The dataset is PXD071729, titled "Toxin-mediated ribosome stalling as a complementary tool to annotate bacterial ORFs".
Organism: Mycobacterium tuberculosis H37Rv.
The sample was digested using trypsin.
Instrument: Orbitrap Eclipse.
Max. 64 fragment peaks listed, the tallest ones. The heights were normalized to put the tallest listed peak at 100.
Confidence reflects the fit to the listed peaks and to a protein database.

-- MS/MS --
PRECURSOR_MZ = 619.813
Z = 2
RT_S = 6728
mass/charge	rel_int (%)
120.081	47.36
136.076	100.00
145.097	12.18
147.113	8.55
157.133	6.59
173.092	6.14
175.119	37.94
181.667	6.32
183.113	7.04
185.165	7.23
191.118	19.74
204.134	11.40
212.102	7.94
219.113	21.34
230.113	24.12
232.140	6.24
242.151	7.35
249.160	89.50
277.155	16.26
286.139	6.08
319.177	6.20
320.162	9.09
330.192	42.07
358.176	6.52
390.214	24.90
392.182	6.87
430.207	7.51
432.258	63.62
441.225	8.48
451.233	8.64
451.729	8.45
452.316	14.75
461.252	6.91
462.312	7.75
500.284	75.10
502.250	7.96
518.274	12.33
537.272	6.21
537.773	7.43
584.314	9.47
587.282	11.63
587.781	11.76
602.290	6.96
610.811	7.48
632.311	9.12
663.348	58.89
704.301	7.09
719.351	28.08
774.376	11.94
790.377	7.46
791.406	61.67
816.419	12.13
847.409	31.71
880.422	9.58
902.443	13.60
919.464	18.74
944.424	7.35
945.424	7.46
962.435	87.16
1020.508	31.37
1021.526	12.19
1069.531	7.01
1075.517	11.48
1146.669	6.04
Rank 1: FATQQYPLDR
Estimated confidence: almost certain
Theoretical neutral mass: 1237.6091 Da
Share of listed intensity explained: 48%
Cleavages seen: 6 of 9
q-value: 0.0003
From protein: Putative diacyglycerol O-acyltransferase Rv3480c (Rv3480c, P9WKA7)
Protein positions: 273-282
Protein's organism: Mycobacterium tuberculosis
Order not shown by the fragments: F1-A2, P7-D9
Fragment annotation:
| m/z | ion |
|---|---|
| 175.119 | y1 +R |
| 500.284 | y4 +PLD |
| 663.348 | y5 +Y |
| 791.406 | y6 +Q |
| 919.464 | y7 +Q |
| 1020.508 | y8 +T |
| 219.113 | b2 +FA |
| 320.162 | b3 +T |
| 774.376 | y6-NH3 |
| 902.443 | y7-NH3 |
| 451.233 | y7-H2O++ |
| 451.729 | y7-NH3++ |
| 502.250 | y8-NH3++ |
| 537.272 | y9-H2O++ |
| 430.207 | b4-H2O |
| 191.118 | a2 |
| 610.811 | p-H2O++ |
| 145.097 | internal-AT-CO |
| 173.092 | internal-AT |
| 212.102 | internal-TQ-H2O |
| 230.113 | internal-TQ |
| 120.081 | immonium F |
| 136.076 | immonium Y |
| 537.773 | y9-H2O++ M+1 |
Likely co-fragmented peptide: YLDGASNGAWGK (2+, m/z 619.79): y1 147.113, y2 204.134, b2 277.155, y3 390.214, b3 392.182, y4 461.252, y5 518.274, y6 632.311, y7 719.351, y9 847.409, y10 962.435, y11 1075.517